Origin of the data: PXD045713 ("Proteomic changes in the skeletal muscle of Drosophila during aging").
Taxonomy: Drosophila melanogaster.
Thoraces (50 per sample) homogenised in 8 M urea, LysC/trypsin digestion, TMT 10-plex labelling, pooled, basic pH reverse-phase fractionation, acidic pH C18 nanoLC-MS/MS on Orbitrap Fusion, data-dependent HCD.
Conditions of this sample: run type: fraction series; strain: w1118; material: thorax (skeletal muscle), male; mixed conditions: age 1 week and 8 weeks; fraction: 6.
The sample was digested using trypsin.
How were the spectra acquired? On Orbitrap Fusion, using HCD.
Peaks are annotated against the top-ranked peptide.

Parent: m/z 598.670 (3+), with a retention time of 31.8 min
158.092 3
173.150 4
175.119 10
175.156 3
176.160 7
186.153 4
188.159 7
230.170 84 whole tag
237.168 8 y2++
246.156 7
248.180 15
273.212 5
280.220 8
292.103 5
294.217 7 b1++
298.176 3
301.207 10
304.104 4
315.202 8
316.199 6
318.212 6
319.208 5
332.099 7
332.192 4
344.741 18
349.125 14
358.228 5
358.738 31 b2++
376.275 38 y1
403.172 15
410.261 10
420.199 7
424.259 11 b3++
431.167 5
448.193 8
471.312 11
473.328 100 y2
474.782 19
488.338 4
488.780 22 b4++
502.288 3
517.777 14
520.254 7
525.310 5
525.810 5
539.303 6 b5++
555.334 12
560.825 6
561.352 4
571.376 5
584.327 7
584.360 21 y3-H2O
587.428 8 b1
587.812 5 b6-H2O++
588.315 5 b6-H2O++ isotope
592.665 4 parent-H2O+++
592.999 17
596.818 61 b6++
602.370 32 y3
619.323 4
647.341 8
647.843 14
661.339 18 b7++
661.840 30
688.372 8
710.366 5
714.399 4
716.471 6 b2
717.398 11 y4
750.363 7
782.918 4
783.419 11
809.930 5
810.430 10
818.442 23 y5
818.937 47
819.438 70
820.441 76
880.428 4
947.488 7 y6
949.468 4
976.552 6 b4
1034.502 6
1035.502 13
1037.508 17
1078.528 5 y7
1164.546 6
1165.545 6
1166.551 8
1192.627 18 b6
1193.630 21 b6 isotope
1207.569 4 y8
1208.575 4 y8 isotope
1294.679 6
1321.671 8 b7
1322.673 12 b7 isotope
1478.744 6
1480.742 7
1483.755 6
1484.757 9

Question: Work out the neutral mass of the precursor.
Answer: 1792.988 Da, found by subtracting 1.00728 from the m/z and multiplying the difference by 3.

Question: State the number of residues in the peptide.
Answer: The peptide has 9 residues.

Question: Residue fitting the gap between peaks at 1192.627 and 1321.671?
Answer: The gap equals 129.044 and corresponds to glutamate (E), which has a residue mass of 129.043.

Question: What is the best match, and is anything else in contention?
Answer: [+229.1629]-K[+229.1629]EMETDEPK[+229.1629] [high, 99%]

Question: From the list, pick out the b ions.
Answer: b1, b2, b3, b4, b5, b6 and b7.